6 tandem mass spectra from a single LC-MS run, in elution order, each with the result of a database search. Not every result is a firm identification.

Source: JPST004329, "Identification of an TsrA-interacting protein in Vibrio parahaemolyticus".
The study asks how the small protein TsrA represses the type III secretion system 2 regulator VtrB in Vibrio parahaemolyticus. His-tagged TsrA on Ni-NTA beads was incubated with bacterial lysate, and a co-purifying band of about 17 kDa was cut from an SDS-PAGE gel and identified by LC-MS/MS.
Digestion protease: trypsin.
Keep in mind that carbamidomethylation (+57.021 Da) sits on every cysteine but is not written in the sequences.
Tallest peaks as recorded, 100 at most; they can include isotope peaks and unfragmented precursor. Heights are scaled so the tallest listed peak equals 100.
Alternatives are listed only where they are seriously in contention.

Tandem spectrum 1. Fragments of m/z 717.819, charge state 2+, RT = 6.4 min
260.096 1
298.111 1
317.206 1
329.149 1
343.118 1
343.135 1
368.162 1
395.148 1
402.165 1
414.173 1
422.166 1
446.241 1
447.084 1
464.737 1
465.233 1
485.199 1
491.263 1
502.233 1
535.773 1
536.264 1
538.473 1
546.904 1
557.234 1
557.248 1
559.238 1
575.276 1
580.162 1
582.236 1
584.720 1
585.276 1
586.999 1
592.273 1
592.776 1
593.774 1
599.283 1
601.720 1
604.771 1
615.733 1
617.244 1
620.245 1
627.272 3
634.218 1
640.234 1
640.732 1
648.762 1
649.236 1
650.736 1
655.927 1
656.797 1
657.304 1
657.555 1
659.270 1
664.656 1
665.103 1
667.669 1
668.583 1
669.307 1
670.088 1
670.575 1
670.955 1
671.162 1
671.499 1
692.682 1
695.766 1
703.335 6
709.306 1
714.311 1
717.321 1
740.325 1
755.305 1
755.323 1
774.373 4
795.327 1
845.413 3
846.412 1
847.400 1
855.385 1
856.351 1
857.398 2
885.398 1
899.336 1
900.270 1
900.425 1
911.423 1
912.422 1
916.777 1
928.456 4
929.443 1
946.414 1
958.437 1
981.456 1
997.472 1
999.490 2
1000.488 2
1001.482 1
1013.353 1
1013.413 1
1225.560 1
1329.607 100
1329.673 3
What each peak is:
  446.24 y4
  575.28 y5
  703.34 y6
  709.31 prec-NH3 2+
  774.37 y7
  845.41 y8
  846.41 y8 13C
  958.44 y9-H2O
  1329.61 y13-H2O
Leading candidate: SNDAAMAAQEEAAR (0.60); something unlisted (0.40)

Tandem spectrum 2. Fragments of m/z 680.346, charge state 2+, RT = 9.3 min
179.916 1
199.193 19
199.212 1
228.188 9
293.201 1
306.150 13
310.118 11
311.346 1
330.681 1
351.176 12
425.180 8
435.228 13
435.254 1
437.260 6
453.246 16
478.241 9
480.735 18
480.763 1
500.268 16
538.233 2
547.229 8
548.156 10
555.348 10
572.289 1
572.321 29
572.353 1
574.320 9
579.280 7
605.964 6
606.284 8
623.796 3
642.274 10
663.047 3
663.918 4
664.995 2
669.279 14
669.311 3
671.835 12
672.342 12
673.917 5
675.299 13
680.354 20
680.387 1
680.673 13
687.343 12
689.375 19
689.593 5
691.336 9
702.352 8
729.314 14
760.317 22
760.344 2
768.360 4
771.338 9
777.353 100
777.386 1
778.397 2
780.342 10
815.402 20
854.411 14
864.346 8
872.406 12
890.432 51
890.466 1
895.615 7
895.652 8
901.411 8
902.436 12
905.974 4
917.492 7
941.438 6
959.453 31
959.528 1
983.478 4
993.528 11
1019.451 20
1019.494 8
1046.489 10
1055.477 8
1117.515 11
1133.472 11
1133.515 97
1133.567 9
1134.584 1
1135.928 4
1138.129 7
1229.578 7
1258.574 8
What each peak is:
  572.32 y6
  623.80 y13 2+
  671.84 prec-NH3 2+
  672.34 prec-NH3 2+ 13C
  687.34 y7
  815.40 y8
  902.44 y9
  941.44 y10-H2O
  959.45 y10
  1046.49 y11
  1133.52 y12
  1229.58 y13-NH3
Leading candidate: LLSSGSQDPASAAR (0.99)
Bonds covered: 8 of 13
Stretches of unproven order: P9-R14

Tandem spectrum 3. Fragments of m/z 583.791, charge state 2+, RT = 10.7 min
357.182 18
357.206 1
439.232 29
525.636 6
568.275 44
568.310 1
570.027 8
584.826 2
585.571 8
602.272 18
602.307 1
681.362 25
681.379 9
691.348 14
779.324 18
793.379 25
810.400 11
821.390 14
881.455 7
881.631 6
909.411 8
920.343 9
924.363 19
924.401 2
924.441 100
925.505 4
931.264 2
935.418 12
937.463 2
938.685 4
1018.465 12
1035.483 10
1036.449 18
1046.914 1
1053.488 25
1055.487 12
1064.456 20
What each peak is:
  357.18 b3
  568.28 y4
  793.38 y6-NH3
  810.40 y6
  924.44 y7
  1035.48 y8-H2O
  1036.45 y8-NH3
  1053.49 y8
Leading candidate: IENIEYTER (0.75); something unlisted (0.25)

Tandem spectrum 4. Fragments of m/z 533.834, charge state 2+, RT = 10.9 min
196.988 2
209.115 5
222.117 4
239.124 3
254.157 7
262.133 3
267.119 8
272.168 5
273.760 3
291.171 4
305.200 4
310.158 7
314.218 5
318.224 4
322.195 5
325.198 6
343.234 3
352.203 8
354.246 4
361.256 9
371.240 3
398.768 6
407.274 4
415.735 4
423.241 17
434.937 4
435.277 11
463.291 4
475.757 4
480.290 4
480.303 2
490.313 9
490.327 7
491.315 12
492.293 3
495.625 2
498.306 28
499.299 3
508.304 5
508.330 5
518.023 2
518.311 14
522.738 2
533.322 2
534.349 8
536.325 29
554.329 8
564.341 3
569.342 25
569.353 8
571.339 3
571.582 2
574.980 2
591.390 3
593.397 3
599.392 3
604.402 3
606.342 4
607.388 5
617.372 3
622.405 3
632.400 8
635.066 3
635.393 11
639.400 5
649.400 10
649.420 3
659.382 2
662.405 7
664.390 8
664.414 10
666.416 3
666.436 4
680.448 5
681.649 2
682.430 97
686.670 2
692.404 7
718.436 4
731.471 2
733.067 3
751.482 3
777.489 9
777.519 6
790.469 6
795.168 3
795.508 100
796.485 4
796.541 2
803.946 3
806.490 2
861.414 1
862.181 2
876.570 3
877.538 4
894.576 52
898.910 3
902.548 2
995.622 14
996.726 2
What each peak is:
  343.23 y3-H2O
  480.29 y4-H2O
  498.31 y4
  569.34 y5
  664.41 y6-H2O
  682.43 y6
  777.49 y7-H2O
  795.51 y7
  876.57 y8-H2O
  877.54 y8-NH3
  894.58 y8
  902.55 b9-H2O
  995.62 y9
Leading candidate: ATVILAHTIK (0.95)
Bonds covered: 6 of 9
Stretches of unproven order: H7-K10

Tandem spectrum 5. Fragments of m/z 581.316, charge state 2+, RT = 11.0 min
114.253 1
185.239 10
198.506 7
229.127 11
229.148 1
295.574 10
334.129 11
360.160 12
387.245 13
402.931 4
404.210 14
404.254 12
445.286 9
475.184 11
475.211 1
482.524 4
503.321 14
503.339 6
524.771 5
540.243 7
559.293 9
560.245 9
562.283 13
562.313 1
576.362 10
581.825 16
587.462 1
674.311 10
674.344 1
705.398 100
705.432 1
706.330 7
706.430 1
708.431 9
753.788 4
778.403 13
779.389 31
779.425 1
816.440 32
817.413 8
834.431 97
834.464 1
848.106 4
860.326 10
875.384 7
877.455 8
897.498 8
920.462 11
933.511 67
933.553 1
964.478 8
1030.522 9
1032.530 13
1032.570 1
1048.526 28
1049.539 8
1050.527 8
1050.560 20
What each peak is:
  360.16 internal VEM
  404.25 y3
  475.18 internal DVEM
  503.32 y4
  524.77 y9 2+
  705.40 y6
  816.44 y7-H2O
  817.41 y7-NH3
  933.51 y8
  1030.52 y9-H2O
  1048.53 y9
  1049.54 y9 13C
Leading candidate: IDVEMAVEKK (0.95)
Bonds covered: 5 of 9
Stretches of unproven order: V3-E4, M5-A6, E8-K10

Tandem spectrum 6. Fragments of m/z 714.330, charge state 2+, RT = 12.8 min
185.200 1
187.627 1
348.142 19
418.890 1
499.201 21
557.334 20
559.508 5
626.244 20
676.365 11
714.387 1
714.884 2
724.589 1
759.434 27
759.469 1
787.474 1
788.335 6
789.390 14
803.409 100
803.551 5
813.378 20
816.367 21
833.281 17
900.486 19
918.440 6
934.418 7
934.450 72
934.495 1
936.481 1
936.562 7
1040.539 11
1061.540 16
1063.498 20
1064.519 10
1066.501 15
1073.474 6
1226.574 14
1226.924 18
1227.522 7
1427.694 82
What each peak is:
  803.41 y6
  934.45 y7
  1063.50 y8
  1226.57 y9
Leading candidate: NSYEMQQMLQR (0.85); something unlisted (0.15)
Bonds covered: 4 of 10
Stretches of unproven order: N1-S2, Q6-R11